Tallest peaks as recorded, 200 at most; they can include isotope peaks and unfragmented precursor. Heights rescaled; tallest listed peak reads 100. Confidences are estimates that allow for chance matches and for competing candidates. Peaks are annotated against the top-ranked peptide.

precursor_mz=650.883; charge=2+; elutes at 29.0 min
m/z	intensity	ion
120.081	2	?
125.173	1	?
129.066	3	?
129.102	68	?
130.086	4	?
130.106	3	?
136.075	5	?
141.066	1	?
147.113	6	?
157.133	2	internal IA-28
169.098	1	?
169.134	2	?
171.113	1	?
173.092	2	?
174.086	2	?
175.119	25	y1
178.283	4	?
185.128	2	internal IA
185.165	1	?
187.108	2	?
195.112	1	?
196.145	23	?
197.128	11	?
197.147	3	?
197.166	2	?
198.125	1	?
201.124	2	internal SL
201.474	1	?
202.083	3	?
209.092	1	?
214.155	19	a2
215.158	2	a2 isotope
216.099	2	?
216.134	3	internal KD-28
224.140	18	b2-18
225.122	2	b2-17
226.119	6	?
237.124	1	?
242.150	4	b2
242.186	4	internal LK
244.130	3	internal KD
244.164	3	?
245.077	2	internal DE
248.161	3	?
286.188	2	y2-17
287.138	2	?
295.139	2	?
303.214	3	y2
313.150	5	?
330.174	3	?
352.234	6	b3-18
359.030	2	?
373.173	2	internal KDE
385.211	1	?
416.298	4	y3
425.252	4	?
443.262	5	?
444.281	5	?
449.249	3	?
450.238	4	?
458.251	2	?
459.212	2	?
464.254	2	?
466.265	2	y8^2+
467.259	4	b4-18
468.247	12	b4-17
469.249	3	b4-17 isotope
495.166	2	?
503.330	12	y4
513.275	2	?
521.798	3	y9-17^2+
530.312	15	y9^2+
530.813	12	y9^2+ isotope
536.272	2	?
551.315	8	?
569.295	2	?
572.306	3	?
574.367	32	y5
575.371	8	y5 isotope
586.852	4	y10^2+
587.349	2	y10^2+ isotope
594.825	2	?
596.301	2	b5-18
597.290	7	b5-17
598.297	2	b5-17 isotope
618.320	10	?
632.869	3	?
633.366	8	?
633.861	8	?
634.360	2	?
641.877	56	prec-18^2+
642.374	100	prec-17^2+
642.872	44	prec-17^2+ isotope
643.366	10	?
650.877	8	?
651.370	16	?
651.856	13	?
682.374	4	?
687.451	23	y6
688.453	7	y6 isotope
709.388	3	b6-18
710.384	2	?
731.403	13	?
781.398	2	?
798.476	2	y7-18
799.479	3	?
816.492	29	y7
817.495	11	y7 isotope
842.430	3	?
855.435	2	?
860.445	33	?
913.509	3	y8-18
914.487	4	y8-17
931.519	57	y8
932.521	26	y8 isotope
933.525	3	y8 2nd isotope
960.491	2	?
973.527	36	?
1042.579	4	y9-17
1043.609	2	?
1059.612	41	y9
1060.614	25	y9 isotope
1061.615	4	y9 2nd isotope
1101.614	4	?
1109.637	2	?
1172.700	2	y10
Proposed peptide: QLKDEIASLKR (prob. 0.99)
Elemental formula: C56H101N17O18 | Theoretical neutral mass: 1299.7510 Da | Intensity explained: 62% | Neutral mass: 1299.751 Da

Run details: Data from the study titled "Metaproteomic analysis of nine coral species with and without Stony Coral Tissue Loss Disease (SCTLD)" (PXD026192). Experimental condition: organism: Dichocoenia stokesii; material: coral nubbin (tissue with skeleton). Proteins were subjected to digestion with trypsin. Instrument = Orbitrap Fusion Lumos.